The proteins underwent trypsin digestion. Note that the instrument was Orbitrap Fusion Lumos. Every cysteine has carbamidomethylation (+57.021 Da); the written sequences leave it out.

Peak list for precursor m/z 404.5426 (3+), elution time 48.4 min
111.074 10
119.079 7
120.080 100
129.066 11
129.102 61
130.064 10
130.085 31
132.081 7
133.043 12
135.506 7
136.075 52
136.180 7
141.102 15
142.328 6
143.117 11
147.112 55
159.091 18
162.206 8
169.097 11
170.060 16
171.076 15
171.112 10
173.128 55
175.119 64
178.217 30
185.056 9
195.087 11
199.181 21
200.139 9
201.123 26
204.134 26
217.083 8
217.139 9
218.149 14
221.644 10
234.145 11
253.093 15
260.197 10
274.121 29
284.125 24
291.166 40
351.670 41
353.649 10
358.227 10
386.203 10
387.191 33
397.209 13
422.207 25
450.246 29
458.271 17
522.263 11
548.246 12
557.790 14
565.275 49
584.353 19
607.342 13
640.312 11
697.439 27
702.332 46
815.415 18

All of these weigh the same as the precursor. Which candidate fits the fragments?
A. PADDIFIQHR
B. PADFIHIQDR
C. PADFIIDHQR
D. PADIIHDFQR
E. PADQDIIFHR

Candidate D, PADIIHDFQR. Count of matched b and y ions: 5 for A, 5 for B, 5 for C, 11 for D and 5 for E.

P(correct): 99%
Ions assigned: Imm-F = 120.080; a2 = 141.102; b2 = 169.097; y1 = 175.119; b3 = 284.125; y5^2 = 351.670; b4 = 397.209; y3 = 450.246; y8^2 = 522.263; y4-NH3 = 548.246; y9^2 = 557.790; y4 = 565.275; y5 = 702.332; y6 = 815.415